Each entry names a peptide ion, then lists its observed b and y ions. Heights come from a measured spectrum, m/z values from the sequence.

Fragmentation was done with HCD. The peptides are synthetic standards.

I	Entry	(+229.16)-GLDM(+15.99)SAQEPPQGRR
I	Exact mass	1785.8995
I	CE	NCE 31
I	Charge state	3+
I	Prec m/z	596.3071
M/Z,Rel. Int. (%),ion
175.119,9,y1
307.180,4,y5(2+)
355.706,100,y6(2+)
400.276,1,b2
420.228,2,y7(2+)
484.257,2,y8(2+)
515.303,21,b3
516.300,4,y4
519.776,5,y9(2+)
563.292,3,y10(2+)
613.353,4,y5
636.809,16,y11(2+)
662.338,4,b4
710.406,11,y6
749.370,4,b5
806.901,6,b13(2+)
820.407,7,b6
839.448,2,y7
948.466,4,b7
967.507,1,y8
1077.508,25,b8

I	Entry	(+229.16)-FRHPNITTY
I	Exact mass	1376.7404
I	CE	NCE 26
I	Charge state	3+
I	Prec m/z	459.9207
M/Z,Rel. Int. (%),ion
182.081,64,y1
267.173,1,b2(2+)
283.129,21,y2
335.703,5,b3(2+)
384.229,4,b4(2+)
441.251,44,b5(2+)
497.793,36,b6(2+)
533.340,3,b2
548.317,85,b7(2+)
598.841,100,b8(2+)
670.399,2,b3

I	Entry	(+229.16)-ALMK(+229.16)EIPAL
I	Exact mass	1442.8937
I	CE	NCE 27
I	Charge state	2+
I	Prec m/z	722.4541
M/Z,Rel. Int. (%),ion
300.192,17,y3
301.207,3,b1
413.276,2,y4
414.291,2,b2
451.799,2,b4(2+)
515.812,1,y7(2+)
516.320,17,b5(2+)
545.332,1,b3
572.354,8,y8(2+)
572.862,100,b6(2+)
621.388,5,b7(2+)
656.907,17,b8(2+)
1030.617,1,y7
1031.632,2,b5
1144.716,7,b6

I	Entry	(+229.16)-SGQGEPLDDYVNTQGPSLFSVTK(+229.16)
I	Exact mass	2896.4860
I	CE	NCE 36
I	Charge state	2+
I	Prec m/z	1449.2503
M/Z,Rel. Int. (%),ion
317.202,10,b1
374.224,8,b2
376.276,33,y1
477.323,47,y2
502.282,23,b3
559.304,21,b4
576.392,19,y3
663.424,43,y4
688.346,100,b5
785.399,11,b6
810.492,32,y5
898.483,14,b7
923.576,12,y6
1010.608,3,y7
1013.510,48,b8
1107.661,29,y8
1128.537,58,b9
1164.683,47,y9
1291.600,23,b10
1390.669,16,b11
1393.789,11,y11
1504.712,11,b12
1507.832,13,y12
1605.759,4,b13
1606.900,4,y13
1733.818,4,b14
1769.964,3,y14
1790.839,2,b15
1884.990,2,y15

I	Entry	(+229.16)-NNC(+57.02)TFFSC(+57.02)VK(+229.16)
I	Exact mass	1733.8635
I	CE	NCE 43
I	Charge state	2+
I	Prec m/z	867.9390
M/Z,Rel. Int. (%),ion
344.213,70,b1
376.276,100,y1
458.256,47,b2
475.344,29,y2
618.287,45,b3
635.375,25,y3
719.334,50,b4
722.407,38,y4
866.403,36,b5
869.475,23,y5
1013.471,20,b6
1016.544,11,y6
1100.503,9,b7
1117.591,5,y7
1260.534,4,b8

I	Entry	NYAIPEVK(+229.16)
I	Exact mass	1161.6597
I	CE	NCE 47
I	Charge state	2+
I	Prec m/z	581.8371
M/Z,Rel. Int. (%),ion
278.114,100,b2
349.151,71,b3
351.223,2,y4(2+)
376.276,44,y1
475.344,32,y2
604.387,15,y3
701.440,39,y4